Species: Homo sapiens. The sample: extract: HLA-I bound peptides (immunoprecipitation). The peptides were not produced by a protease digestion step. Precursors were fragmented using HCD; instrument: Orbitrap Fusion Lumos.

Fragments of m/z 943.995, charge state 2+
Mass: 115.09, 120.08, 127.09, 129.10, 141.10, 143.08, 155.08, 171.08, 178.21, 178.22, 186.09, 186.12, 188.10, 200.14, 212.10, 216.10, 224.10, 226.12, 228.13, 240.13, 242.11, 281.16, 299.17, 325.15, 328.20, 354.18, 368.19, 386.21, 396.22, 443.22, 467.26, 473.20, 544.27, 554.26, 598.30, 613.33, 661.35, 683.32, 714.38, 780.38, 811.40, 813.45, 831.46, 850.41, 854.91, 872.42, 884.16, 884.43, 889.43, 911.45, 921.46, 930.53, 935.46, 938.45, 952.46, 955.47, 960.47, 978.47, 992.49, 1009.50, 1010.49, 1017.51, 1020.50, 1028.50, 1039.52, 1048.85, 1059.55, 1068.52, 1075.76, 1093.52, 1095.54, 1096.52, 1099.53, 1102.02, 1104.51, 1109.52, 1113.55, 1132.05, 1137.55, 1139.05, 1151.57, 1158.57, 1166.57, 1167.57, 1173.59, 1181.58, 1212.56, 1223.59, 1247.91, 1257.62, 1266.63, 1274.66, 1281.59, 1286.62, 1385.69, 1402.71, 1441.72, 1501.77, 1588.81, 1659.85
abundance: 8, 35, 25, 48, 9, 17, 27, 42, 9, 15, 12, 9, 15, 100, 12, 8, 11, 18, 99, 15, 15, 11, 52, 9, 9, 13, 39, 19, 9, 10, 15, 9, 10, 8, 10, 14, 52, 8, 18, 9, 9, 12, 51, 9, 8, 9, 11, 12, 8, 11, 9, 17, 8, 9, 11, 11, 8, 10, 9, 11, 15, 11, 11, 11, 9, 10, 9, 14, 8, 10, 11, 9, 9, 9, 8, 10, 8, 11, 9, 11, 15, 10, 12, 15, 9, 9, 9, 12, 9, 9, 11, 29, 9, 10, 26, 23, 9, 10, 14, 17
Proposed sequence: NIASVQTNEVGLKQADTV
Match probability: 0.99
Chemical formula: C79H135N23O30
Explained intensity: 45%
From protein: Carbamoyl-phosphate synthase [ammonia], mitochondrial (CPS1, P31327)
Annotated peaks:
200.14	a2
228.13	b2
661.35	y6
299.17	b3
831.46	y8
368.19	b4-H2O
1274.66	y12
1385.69	y13-NH3
1402.71	y13
386.21	b4
714.38	b7
1659.85	y16
930.53	y9
467.26	b5-H2O
188.10	internal TN-CO
613.33	b6
1588.81	y15
813.45	y8-H2O
1095.54	b11-H2O
281.16	b3-H2O
1501.77	y14
443.22	internal VQTN
473.20	internal QTNE
811.40	b8-NH3
1096.52	b11-NH3
328.20	internal KQA
216.10	internal TN
1113.55	b11